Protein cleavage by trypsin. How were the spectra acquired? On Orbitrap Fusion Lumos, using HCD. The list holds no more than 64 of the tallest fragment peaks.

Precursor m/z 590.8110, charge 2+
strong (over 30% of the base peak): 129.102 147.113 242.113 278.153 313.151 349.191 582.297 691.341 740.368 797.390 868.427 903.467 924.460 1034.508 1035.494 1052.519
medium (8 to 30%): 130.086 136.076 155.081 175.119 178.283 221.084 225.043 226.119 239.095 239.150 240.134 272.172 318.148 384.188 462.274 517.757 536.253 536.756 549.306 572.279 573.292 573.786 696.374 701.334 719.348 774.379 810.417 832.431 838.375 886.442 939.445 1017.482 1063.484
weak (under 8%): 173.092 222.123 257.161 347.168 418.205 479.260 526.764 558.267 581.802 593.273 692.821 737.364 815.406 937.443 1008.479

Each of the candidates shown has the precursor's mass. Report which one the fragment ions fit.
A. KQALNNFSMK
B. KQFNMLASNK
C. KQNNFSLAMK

Candidate C. A count of matched b and y ions gives 9 for A, 7 for B and 16 for C.

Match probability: 99%
Fragment ions: y1-H2O 129.102, y1-NH3 130.086, y1 147.113, b2-H2O 239.150, b2-NH3 240.134, b2 257.161, y2 278.153, y3 349.191, y4 462.274, b9++ 517.757, y9++ 526.764, y5 549.306, precursor-H2O++ 581.802, precursor-NH3++ 582.297, y6 696.374, b6-H2O 701.334, b6 719.348, y7 810.417, b7-NH3 815.406, b7 832.431, b8-NH3 886.442, b8 903.467, y8 924.460, b9-NH3 1017.482, b9 1034.508, y9-NH3 1035.494, y9 1052.519